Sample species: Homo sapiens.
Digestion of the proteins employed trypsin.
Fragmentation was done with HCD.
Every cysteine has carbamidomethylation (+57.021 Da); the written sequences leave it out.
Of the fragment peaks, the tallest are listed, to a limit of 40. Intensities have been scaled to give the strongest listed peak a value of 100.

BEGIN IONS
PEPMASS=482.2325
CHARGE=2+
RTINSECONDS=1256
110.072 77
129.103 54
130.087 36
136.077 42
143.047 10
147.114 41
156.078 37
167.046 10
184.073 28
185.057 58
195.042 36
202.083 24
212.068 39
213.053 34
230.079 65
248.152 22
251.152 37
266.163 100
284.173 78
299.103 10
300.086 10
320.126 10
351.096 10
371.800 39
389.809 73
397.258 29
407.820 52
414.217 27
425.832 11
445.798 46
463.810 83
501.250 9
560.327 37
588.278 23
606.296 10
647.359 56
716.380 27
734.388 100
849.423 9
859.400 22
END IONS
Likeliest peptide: N[Deamidated]NSSYIHK [0.60]; or NN[Deamidated]SSYIHK [0.40]
The peaks do not settle the modification site.
Source protein: tRNA wybutosine-synthesizing protein 3 homolog (TYW3, Q6IPR3); Taxon: Homo sapiens; Measured neutral mass: 962.450 Da
Assigned peaks for the leading candidate: y1 147.11, y2 284.17, y3 397.26, y4 560.33, y5 647.36, y6 734.39, b2 230.08, y1-H2O 129.10, y1-NH3 130.09, y2-H2O 266.16, y6-H2O 716.38, b2-H2O 212.07, b2-NH3 213.05, b3-H2O 299.10, b3-NH3 300.09, a2 202.08, internal-IH 251.15, internal-YIH 414.22, internal-SYIH 501.25, imm(H) 110.07, imm(Y) 136.08